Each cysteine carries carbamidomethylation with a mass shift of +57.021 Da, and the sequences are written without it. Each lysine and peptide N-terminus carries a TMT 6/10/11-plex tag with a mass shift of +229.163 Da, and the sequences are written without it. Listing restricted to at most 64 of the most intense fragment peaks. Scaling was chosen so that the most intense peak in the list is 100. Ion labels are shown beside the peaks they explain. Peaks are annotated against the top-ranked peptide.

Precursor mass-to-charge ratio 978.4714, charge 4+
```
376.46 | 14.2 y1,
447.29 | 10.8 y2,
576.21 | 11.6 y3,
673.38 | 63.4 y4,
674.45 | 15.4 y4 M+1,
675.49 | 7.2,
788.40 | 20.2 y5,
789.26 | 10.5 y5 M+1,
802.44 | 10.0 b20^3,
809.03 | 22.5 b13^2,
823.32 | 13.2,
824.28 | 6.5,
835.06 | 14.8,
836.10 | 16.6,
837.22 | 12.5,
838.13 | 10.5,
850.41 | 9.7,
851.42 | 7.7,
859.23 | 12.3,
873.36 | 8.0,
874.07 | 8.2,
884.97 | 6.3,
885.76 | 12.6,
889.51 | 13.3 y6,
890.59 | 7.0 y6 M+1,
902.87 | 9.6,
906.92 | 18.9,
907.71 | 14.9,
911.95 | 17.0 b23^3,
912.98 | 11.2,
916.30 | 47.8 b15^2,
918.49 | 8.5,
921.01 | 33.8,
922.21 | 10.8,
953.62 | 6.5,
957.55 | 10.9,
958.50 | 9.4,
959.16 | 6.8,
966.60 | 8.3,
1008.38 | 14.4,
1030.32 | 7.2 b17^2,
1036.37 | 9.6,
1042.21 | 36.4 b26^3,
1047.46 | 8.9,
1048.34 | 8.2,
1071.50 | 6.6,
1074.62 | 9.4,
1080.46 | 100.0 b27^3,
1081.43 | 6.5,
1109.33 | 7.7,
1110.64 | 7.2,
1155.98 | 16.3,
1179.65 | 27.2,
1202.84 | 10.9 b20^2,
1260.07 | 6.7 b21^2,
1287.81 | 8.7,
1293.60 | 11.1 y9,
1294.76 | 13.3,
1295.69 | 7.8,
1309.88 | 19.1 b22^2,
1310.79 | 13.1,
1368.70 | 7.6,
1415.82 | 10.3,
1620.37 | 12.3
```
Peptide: EHGEAAVIAQHMLTLIDCNADVDCETDPEAK
Probability: 99%
Chemical formula: C158[13C]8H266N42[15N]2O58S3 | Theoretical neutral mass: 3909.8589 Da | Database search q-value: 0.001 | Neutral mass: 3909.856 Da

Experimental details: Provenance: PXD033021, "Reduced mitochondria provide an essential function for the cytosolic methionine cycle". The biological source of the sample is Paratrimastix pyriformis. The sample: material: cells; tmt channels: differential centrifugation subcellular fractions (LOPIT). The enzyme used for digestion was trypsin. The measurements used Orbitrap Fusion as the mass spectrometer and CID for fragmentation. Expect fragment mass errors of up to 0.5 m/z.